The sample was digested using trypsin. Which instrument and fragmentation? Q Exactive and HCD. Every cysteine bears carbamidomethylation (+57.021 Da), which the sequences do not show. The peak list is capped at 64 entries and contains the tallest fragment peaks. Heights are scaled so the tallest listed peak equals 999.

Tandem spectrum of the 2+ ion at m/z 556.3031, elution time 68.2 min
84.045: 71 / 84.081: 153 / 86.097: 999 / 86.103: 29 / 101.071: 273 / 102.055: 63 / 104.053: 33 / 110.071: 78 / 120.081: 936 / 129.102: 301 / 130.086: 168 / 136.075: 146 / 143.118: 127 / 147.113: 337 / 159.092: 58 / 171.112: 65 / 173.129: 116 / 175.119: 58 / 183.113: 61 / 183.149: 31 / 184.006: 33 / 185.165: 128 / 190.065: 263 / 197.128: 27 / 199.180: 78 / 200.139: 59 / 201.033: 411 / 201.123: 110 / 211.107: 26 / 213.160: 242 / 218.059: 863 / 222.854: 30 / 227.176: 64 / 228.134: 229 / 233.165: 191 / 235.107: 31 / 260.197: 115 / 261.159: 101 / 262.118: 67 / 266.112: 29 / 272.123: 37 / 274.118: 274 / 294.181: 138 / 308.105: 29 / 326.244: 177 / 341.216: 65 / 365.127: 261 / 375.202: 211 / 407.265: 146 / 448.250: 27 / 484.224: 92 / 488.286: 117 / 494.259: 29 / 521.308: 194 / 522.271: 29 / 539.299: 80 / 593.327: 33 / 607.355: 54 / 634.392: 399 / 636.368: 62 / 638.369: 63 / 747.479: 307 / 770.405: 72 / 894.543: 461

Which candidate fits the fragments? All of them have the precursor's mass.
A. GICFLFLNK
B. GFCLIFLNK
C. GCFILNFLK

It is C, GCFILNFLK. Compare the matched b and y ions: 5 for A, 6 for B and 10 for C.

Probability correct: 0.99
Matched peaks:
imm K-NH3	84.081
imm L/I	86.097
imm F	120.081
y1-H2O	129.102
y1-NH3	130.086
y1	147.113
a2	190.065
IL-CO internal	199.180
LN-CO internal	200.139
b2	218.059
IL internal	227.176
LN internal	228.134
y2	260.197
y4^2+	261.159
NF internal	262.118
CF internal	308.105
ILN internal	341.216
b3	365.127
LNF internal	375.202
y3	407.265
FILN internal	488.286
y4	521.308
y5	634.392
y6	747.479
y7	894.543